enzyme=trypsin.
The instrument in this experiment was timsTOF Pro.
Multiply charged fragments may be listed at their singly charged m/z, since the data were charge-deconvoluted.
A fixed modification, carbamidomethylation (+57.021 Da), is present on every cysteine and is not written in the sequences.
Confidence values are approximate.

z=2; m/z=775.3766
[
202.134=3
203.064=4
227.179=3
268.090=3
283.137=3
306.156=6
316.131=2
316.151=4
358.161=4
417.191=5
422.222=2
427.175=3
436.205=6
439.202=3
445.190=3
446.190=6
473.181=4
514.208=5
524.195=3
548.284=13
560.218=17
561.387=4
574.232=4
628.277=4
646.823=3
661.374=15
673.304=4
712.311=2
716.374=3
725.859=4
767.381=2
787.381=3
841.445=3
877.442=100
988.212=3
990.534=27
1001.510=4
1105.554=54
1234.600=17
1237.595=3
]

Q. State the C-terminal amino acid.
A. Arginine (R).

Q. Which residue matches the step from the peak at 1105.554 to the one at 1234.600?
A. The step is 129.046; glutamate (E) has residue mass 129.043 and matches it.

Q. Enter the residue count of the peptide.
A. Number of residues: 13.

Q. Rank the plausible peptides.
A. SDLEDITDLIEMR
Est. probability: 0.99
Not ruled out: none in contention

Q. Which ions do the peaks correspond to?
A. 203.064 [b2], 306.156 [y2], 316.151 [b3], 358.161 [int(DLE)], 417.191 [y3-H2O], 427.175 [b4-H2O], 445.190 [b4], 548.284 [y4], 560.218 [b5], 661.374 [y5], 673.304 [b6], 877.442 [y7], 990.534 [y8], 1105.554 [y9], 1234.600 [y10]

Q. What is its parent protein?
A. Dynein axonemal heavy chain 17 (Dnah17, Q69Z23), residues 951 to 963.